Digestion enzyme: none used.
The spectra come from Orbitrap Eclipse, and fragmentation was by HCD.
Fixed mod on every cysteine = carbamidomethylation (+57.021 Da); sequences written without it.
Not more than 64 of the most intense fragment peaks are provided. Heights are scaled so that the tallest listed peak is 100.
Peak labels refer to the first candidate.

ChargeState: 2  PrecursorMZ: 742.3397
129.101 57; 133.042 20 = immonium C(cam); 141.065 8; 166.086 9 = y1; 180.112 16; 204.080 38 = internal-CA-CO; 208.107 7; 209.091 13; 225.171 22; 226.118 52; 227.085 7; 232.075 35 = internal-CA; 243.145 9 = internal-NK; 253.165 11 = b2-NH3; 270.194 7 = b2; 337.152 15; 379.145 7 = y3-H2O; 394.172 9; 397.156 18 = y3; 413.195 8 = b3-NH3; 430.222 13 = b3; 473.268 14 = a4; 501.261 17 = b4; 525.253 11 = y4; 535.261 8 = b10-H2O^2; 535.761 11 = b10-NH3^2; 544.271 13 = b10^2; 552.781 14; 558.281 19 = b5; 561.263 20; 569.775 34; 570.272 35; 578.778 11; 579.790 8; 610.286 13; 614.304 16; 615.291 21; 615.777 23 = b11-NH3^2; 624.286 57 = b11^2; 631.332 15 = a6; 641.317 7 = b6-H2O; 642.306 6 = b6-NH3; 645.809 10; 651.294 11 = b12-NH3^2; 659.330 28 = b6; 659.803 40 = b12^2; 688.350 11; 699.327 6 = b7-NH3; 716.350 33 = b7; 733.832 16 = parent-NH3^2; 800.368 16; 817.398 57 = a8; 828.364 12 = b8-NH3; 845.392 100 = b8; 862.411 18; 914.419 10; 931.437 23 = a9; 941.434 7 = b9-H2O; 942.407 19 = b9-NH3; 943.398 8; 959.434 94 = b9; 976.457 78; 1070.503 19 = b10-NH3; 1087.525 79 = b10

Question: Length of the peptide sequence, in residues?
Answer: The peptide is 13 residues long.

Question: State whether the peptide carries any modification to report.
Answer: The answer is no.

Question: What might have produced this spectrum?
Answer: RLCAGTGENKCAF (99%)

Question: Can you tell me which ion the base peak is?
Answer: The ion b8 gives the peak at m/z 845.392; it corresponds to the first 8 residues (RLCAGTGE), charge 1+.

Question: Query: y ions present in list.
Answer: y1, y3 and y4.

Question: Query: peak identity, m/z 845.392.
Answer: m/z 845.392, ion b8, the first 8 residues (RLCAGTGE), charge 1+.